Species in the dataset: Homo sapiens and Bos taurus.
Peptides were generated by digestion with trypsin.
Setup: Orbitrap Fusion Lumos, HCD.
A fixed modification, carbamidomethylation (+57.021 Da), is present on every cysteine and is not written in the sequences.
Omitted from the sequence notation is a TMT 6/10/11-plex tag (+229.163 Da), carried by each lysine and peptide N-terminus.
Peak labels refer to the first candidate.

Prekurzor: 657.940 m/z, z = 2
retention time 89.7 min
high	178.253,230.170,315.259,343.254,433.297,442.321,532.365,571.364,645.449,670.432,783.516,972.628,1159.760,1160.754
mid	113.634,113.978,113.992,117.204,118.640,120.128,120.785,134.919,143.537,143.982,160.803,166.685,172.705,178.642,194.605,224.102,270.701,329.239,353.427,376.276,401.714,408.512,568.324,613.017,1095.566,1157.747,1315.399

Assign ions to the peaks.
376.276 [y1], 433.297 [y2], 532.365 [y3], 645.449 [y4], 972.628 [y7], 343.254 [b1], 442.321 [b2], 571.364 [b3], 670.432 [b4], 783.516 [b5], 315.259 [a1], 230.170 [intact tag]

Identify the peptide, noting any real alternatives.
IVEVLVGK
Estimated confidence: very high